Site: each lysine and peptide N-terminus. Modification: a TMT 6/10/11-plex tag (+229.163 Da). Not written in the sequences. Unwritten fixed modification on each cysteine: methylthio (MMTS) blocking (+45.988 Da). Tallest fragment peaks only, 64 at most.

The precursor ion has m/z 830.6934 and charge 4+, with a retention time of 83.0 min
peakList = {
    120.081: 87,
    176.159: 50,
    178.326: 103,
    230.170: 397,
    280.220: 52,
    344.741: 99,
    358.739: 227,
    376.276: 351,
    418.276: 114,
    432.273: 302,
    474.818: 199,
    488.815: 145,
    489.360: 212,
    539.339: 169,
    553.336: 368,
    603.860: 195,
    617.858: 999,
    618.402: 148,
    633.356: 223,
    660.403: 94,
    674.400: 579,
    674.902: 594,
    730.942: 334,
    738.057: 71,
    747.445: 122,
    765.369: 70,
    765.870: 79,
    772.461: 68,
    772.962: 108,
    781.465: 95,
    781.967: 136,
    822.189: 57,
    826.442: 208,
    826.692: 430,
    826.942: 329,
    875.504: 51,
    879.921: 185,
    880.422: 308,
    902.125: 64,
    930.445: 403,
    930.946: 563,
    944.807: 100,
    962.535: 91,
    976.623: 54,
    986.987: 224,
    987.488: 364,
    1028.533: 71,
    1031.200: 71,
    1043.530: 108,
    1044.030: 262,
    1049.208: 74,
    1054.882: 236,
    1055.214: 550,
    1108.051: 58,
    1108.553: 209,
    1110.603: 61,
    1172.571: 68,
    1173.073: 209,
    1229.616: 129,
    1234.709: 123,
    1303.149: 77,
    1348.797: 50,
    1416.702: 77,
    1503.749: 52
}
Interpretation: KQ[+0.9840]FLEELLTTQCDRFSQEEIK
Certainty: 0.99
PTMs: deamidation on Q2; Formula: C138[13C]12H242N31[15N]3O45S2; Bonds covered: 16 of 20; Neutral mass: 3318.744 Da
Explained peaks:
| m/z | ion |
|---|---|
| 376.276 | y1 |
| 489.360 | y2 |
| 618.402 | y3 |
| 747.445 | y4 |
| 875.504 | y5 |
| 962.535 | y6 |
| 633.356 | y8 2+ |
| 765.369 | y10 2+ |
| 879.921 | y12 2+ |
| 930.445 | y13 2+ |
| 986.987 | y14 2+ |
| 1043.530 | y15 2+ |
| 1108.051 | y16 2+ |
| 1172.571 | y17 2+ |
| 358.739 | b2 2+ |
| 432.273 | b3 2+ |
| 976.623 | b4 |
| 488.815 | b4 2+ |
| 553.336 | b5 2+ |
| 1234.709 | b6 |
| 617.858 | b6 2+ |
| 674.400 | b7 2+ |
| 730.942 | b8 2+ |
| 781.465 | b9 2+ |
| 772.461 | b9-H2O 2+ |
| 826.442 | p-NH3 4+ |
| 120.081 | immonium F |
| 230.170 | intact tag |
| 674.902 | b7 2+ M+1 |
| 765.870 | y10 2+ M+1 |
| 772.962 | b9-H2O 2+ M+1 |
| 781.967 | b9 2+ M+1 |
| 826.692 | p-NH3 4+ M+1 |
| 826.942 | p-NH3 4+ M+2 |
| 880.422 | y12 2+ M+1 |
| 930.946 | y13 2+ M+1 |
| 987.488 | y14 2+ M+1 |
| 1044.030 | y15 2+ M+1 |

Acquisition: The sample derives from Mus musculus. Conditions of this sample: strain: C57BL/6J; material: quadriceps muscle; extract: TiO2 phosphopeptide enrichment (acetyl-lysine flow-through); sex: female; mixed groups: young, aged, aged + Corylin, pooled reference. Peptides were produced with trypsin as the protease. Note that the instrument was Orbitrap Fusion Lumos.